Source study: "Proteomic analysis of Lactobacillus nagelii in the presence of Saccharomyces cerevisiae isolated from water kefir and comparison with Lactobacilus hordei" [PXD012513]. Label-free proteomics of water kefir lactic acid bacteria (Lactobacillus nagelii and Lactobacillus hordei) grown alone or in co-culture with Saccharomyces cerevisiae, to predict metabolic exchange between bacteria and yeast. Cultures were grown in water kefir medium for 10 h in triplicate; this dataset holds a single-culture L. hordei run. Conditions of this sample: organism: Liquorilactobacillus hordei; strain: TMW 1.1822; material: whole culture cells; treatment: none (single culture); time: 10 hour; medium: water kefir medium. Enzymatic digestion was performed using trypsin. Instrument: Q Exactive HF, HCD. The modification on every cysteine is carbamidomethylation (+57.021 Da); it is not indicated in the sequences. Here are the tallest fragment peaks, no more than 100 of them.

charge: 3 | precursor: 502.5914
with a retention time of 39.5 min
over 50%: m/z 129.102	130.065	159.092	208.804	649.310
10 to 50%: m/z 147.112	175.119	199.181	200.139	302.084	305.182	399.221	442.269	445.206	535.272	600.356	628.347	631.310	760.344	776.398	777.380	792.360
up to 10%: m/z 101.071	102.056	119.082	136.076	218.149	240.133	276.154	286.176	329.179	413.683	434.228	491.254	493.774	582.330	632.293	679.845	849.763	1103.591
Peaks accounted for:
- 147.112: y1
- 305.182: y3
- 434.228: y4
- 535.272: y5
- 649.310: y6
- 777.380: y7
- 200.139: b2
- 329.179: b3
- 442.269: b4
- 628.347: b5
- 129.102: y1-H2O
- 631.310: y6-H2O
- 632.293: y6-NH3
- 760.344: y7-NH3
- 445.206: internal-TQNT
- 101.071: immonium Q
- 102.056: immonium E
- 159.092: immonium W
Candidate: AKELWTQNTEGTK - very strong, 99%
Molecular formula: C65H104N18O23; Calculated mass: 1504.7522 Da; Precursor error: +0.1 ppm; Intensity explained: 58%; Taxon: Liquorilactobacillus hordei; Precursor neutral mass: 1504.752 Da; Order not fixed by the main ion series: A1-K2, G11-T12